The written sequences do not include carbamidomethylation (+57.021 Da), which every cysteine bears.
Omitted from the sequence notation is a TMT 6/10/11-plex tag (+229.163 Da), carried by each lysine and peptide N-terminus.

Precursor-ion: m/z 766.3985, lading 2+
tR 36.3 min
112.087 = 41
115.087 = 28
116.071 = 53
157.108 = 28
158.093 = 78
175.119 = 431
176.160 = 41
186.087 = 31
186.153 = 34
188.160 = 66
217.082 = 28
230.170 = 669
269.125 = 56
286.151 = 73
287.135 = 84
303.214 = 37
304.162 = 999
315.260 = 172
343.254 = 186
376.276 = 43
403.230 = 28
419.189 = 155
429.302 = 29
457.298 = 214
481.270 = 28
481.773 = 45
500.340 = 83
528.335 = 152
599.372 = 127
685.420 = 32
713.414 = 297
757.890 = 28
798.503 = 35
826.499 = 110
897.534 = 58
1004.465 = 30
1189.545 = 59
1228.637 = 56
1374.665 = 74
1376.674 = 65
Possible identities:
  INAANIATDDER	0.99
PTMs: only the fixed ones | Formula: C60[13C]4H107N18[15N]O24 | Theoretical neutral mass: 1530.7841 Da | Error: -1.1 ppm | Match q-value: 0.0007 | Measured neutral mass: 1530.782 Da | Stretches of unproven order: T8-D9
Ions assigned: 112.087 = imm R-NH3, 157.108 = y1-H2O, 158.093 = y1-NH3, 175.119 = y1, 186.087 = internal NA, 217.082 = internal TD, 230.170 = whole tag, 286.151 = y2-H2O, 287.135 = y2-NH3, 304.162 = y2, 315.260 = a1, 343.254 = b1, 419.189 = y3, 429.302 = a2, 457.298 = b2, 500.340 = a3, 528.335 = b3, 599.372 = b4, 685.420 = a5, 713.414 = b5, 757.890 = parent-NH3++, 798.503 = a6, 826.499 = b6, 897.534 = b7, 1004.465 = y9, 1189.545 = y11, 1228.637 = b10

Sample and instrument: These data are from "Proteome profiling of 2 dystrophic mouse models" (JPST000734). The material is from Mus musculus. Peptides were generated by digestion with trypsin. Spectra were recorded on Q Exactive using HCD fragmentation.